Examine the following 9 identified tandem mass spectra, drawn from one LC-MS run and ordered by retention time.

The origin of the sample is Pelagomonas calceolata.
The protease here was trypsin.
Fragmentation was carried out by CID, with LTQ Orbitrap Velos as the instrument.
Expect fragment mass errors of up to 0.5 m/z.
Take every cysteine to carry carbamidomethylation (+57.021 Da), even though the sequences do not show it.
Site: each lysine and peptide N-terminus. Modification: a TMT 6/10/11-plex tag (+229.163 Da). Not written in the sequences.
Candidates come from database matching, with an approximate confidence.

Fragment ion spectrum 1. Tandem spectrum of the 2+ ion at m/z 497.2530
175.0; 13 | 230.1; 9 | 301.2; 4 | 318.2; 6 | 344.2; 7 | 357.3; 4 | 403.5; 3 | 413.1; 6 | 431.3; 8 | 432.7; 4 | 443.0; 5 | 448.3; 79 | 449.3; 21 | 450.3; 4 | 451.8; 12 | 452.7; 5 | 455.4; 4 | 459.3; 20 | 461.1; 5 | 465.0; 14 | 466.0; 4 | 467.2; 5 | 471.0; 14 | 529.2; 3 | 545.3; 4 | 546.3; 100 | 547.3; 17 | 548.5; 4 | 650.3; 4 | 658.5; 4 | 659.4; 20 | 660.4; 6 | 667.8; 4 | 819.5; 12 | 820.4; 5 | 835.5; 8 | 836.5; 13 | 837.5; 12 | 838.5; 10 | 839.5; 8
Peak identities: 175.0 is y1, 301.2 is b1, 431.3 is y4, 448.3 is b2, 449.3 is b2 isotope, 529.2 is y5-NH3, 545.3 is b3-H2O, 546.3 is y5, 547.3 is y5 isotope, 819.5 is b6, 820.4 is b6 isotope
Call: AM(ox)DANAR [85%]

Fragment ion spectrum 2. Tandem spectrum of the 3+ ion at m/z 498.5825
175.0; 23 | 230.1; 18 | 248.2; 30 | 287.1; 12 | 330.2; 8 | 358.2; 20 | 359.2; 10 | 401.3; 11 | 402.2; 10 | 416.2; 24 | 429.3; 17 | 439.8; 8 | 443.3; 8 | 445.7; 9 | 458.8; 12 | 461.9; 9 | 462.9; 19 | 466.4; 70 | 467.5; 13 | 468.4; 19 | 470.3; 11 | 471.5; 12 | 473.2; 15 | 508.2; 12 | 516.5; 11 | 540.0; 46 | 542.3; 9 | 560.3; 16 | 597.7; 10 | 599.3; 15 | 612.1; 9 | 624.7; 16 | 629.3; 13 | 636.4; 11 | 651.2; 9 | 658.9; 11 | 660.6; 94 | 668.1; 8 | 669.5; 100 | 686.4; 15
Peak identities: 175.0 is y1, 416.2 is b2, 439.8 is b7++, 468.4 is b8++, 473.2 is b3, 540.0 is y10++, 542.3 is b4-H2O or y4-NH3, 560.3 is b4, 599.3 is y5-NH3, 660.6 is b11++
Call: ADGSCASGLRDR [90%]

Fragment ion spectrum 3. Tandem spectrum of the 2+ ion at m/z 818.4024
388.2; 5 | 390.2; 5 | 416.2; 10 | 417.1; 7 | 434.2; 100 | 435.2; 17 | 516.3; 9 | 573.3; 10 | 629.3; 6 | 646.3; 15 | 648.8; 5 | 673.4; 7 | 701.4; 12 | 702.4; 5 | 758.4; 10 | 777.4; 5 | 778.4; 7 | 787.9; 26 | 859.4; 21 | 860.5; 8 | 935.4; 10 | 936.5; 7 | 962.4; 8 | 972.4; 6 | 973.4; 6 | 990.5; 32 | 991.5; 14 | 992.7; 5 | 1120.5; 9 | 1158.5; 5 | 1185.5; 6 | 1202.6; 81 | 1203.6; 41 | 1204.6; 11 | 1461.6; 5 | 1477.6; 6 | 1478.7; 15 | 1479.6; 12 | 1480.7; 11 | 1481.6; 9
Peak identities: 388.2 is b2, 416.2 is y4-H2O, 434.2 is y4, 435.2 is y4 isotope, 516.3 is b3, 573.3 is b4, 629.3 is y6-NH3, 646.3 is y6, 673.4 is a5, 701.4 is b5, 702.4 is b5 isotope, 758.4 is b6, 777.4 is y7, 859.4 is b7, 860.5 is b7 isotope, 935.4 is y9, 936.5 is y9 isotope, 962.4 is a8, 972.4 is b8-H2O, 973.4 is b8-NH3, 990.5 is b8, 991.5 is b8 isotope, 1120.5 is y11, 1185.5 is b10-NH3, 1202.6 is b10, 1203.6 is b10 isotope, 1461.6 is b13
Call: GTQGQGTMPDGTTR [99%]

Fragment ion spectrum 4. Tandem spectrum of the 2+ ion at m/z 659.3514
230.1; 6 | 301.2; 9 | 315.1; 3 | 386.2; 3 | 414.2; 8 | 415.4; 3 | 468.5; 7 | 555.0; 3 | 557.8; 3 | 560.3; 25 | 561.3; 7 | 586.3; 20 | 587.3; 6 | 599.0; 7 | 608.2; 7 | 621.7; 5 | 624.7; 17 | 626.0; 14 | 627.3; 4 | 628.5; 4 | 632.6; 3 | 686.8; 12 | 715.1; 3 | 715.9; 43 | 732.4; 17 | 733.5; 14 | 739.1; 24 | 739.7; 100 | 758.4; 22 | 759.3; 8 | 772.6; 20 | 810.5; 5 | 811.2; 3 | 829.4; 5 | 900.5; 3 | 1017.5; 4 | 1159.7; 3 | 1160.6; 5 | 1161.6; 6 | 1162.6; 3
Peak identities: 301.2 is b1, 386.2 is a2, 414.2 is b2, 560.3 is y6, 561.3 is y6 isotope, 586.3 is b4, 587.3 is b4 isotope, 732.4 is y8, 758.4 is b6, 759.3 is b6 isotope, 900.5 is b8, 1017.5 is y11
Call: ALGDGDAATAAR [99%]

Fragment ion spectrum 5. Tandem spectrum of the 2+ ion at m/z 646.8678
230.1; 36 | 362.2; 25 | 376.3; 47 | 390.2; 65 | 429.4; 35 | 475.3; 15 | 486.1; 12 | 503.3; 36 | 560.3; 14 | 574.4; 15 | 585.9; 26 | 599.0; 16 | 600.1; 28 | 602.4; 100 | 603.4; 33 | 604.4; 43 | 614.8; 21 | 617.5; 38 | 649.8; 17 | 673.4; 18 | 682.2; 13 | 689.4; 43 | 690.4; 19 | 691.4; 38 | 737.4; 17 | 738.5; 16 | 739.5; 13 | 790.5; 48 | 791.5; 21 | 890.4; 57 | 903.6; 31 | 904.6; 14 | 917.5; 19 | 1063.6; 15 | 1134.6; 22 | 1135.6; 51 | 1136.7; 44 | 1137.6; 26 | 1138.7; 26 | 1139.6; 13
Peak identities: 362.2 is a1, 376.3 is y1, 390.2 is b1, 475.3 is a2, 503.3 is b2, 602.4 is y3, 603.4 is y3 isotope, 604.4 is b3, 673.4 is b4-H2O, 689.4 is y4, 690.4 is y4 isotope, 691.4 is b4, 790.5 is y5, 791.5 is y5 isotope, 903.6 is y6, 904.6 is y6 isotope, 917.5 is b6
Call: CLTSPEK [99%]

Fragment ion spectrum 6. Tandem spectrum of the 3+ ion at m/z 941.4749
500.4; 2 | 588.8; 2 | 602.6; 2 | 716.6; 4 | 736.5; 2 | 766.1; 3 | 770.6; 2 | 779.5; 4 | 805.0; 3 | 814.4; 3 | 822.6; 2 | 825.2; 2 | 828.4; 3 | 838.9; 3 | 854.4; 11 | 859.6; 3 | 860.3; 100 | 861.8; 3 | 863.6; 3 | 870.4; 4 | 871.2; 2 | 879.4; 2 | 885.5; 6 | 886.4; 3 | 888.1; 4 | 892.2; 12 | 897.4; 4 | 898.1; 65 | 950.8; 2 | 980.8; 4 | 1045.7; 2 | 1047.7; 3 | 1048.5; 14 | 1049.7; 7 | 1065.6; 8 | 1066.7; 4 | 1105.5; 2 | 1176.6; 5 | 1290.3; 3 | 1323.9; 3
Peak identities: 500.4 is b3, 602.6 is y3, 716.6 is y4, 779.5 is b13++, 814.4 is b6, 859.6 is y13++, 863.6 is y5, 870.4 is b15-H2O++, 885.5 is b7, 886.4 is b7 isotope, 888.1 is y14++, 1047.7 is y7-H2O, 1048.5 is b8, 1049.7 is b8 isotope, 1065.6 is y7, 1066.7 is y7 isotope, 1105.5 is b9, 1176.6 is b10
Call: QAAAQDAYGAM(ox)M(ox)SSLDSFNKLI [99%]

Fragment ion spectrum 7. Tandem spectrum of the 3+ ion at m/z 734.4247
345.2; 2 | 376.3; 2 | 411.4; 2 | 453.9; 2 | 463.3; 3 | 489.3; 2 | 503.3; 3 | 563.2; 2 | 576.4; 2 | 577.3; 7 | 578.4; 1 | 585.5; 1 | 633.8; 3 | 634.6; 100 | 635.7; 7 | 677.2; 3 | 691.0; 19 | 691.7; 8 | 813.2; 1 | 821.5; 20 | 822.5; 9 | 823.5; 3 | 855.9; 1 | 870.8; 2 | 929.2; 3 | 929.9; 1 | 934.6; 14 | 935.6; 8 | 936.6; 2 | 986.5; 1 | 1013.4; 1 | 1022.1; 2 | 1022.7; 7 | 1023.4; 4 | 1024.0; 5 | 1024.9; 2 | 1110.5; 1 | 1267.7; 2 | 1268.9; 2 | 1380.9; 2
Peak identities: 345.2 is b1, 411.4 is y5++, 463.3 is y2, 503.3 is b5++, 577.3 is y3, 578.4 is y3 isotope, 634.6 is b7++, 691.0 is b8++, 821.5 is y5, 822.5 is y5 isotope, 929.2 is y12++, 934.6 is y6, 935.6 is y6 isotope, 1267.7 is b7
Call: DFGKVFDIPFNSK [99%]

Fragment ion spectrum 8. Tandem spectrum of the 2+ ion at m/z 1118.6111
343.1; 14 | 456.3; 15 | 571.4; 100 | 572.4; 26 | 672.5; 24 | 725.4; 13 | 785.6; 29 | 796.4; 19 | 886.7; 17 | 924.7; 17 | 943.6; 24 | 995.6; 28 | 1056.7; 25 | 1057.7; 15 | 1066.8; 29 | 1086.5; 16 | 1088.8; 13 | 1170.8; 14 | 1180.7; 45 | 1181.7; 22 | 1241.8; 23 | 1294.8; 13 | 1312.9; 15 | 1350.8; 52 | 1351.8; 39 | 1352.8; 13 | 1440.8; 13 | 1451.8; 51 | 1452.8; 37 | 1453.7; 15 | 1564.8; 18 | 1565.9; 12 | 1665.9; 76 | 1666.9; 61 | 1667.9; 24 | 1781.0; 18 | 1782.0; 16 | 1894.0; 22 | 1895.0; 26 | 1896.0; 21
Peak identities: 456.3 is b2, 571.4 is b3, 572.4 is b3 isotope, 672.5 is b4, 725.4 is y6, 785.6 is b5, 796.4 is y7, 886.7 is b6, 924.7 is y8, 943.6 is b7, 995.6 is y9, 1056.7 is b8, 1057.7 is b8 isotope, 1066.8 is y10, 1170.8 is b9, 1180.7 is y11, 1181.7 is y11 isotope, 1241.8 is b10, 1294.8 is b11-H2O, 1312.9 is b11, 1350.8 is y13, 1351.8 is y13 isotope, 1440.8 is b12, 1451.8 is y14, 1452.8 is y14 isotope, 1564.8 is y15, 1565.9 is y15 isotope, 1665.9 is y16, 1666.9 is y16 isotope, 1781.0 is y17, 1782.0 is y17 isotope, 1894.0 is y18, 1895.0 is y18 isotope
Call: ILDTLTGLNAAQATQSSFR [99%]

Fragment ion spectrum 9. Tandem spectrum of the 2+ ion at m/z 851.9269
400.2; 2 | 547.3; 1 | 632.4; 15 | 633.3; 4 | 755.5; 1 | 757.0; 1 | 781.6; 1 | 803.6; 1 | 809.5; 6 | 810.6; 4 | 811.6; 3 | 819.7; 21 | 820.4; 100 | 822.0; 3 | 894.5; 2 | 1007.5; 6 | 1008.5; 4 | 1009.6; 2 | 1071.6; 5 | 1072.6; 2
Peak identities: 632.4 is y5, 633.3 is y5 isotope, 809.5 is b5, 810.6 is b5 isotope, 894.5 is y7, 1071.6 is b7, 1072.6 is b7 isotope
Call: GIFFDM(ox)DWASLR [90%]